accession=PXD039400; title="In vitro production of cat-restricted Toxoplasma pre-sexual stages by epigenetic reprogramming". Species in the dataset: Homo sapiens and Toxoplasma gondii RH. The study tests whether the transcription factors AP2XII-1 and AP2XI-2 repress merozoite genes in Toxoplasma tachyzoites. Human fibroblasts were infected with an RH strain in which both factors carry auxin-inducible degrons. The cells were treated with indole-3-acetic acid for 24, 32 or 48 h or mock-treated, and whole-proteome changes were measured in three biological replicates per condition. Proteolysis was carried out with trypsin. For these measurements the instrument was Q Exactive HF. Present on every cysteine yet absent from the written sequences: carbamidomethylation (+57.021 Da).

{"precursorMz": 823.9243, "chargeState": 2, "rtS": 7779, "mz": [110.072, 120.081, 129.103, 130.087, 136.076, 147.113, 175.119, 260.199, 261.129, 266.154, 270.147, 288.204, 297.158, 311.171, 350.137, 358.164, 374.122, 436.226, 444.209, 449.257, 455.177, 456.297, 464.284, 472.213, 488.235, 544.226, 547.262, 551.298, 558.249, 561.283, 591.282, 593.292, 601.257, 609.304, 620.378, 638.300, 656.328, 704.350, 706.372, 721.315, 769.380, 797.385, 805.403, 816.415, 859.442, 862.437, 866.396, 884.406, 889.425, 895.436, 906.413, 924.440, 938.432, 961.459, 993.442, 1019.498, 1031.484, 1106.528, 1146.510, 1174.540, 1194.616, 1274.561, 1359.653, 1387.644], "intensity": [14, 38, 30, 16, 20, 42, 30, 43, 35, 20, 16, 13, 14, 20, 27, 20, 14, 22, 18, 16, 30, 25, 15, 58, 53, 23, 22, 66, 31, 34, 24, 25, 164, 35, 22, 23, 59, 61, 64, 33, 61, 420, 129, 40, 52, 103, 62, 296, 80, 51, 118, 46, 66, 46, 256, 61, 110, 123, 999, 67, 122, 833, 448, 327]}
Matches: {"RGEEEPVSFDQILK": "very high"}
Modifications: none | Chemical formula: C72H115N19O25 | Calculated monoisotopic mass: 1645.8312 Da | Mass error: +1.8 ppm | Intensity explained: 64% | Bonds covered: 9 of 13 | Source protein: Ribonucleoside-diphosphate reductase (BN1205_013310, B9PYC5) | Measured neutral mass: 1645.834 Da | Residues whose order the peaks leave open: R1-E4, P6-V7
Fragment annotation: {"120.08": "immonium F", "129.10": "y1-H2O", "130.09": "y1-NH3", "147.11": "y1", "260.20": "y2", "350.14": "internal SFD", "472.21": "b4", "601.26": "b5", "769.38": "a7", "797.39": "b7", "866.40": "b8-H2O", "884.41": "b8", "1031.48": "b9", "1146.51": "b10", "1274.56": "b11", "1359.65": "a12", "1387.64": "b12"}